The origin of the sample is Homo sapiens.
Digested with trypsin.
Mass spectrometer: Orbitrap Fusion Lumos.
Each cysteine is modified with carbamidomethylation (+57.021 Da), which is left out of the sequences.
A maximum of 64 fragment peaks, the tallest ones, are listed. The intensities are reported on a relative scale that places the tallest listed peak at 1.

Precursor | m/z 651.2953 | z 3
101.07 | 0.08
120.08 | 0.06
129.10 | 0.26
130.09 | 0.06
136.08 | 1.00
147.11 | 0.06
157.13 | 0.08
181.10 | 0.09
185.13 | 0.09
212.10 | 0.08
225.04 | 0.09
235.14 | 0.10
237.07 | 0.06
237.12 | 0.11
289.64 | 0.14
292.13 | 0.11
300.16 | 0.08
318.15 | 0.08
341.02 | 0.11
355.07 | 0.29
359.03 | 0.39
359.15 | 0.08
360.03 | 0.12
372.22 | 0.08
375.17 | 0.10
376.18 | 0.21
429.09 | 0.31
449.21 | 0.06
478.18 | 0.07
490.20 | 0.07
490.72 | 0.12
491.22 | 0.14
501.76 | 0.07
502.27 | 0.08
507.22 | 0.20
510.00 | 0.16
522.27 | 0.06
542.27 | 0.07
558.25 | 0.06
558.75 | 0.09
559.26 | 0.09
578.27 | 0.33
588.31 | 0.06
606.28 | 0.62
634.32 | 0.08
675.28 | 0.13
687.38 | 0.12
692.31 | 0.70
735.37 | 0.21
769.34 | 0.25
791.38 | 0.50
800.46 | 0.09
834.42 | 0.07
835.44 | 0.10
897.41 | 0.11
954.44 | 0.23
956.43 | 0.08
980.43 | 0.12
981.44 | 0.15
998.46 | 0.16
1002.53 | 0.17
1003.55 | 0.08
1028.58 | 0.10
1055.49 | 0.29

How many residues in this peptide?
16 residues.

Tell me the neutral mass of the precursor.
Computed: 1950.864 Da. Method: (m/z − 1.00728) × 3.

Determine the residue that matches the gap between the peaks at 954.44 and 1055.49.
Here the gap is 101.05, a match for threonine (T) with its residue mass of 101.05.

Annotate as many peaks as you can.
147.11 y(1), 376.18 y(3), 507.22 y(4), 578.27 y(5), 692.31 y(6), 791.38 y(7), 954.44 y(8), 1055.49 y(9), 606.28 b(5), 769.34 b(6), 897.41 b(7), 449.21 b(7) 2+, 998.46 b(8), 129.10 y(1)-H2O, 130.09 y(1)-NH3, 359.15 y(3)-NH3, 490.20 y(4)-NH3, 675.28 y(6)-NH3, 980.43 b(8)-H2O, 981.44 b(8)-NH3, 490.72 b(8)-H2O 2+, 491.22 b(8)-NH3 2+, 292.13 int. YQ, 318.15 int. M[Oxidation]AV, 478.18 int. CM[Oxidation]AV, 101.07 Imm-Q, 136.08 Imm-Y

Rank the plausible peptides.
KCM[Oxidation]AVYQTYVNAMNDK, probability 99%
Looks chimeric with: LADPAVTDFPAGK, 2+, precursor 651.34. Ions: 185.13 b(2), 300.16 b(3), 372.22 y(4), 634.32 y(6), 735.37 y(7), 1002.53 y(10)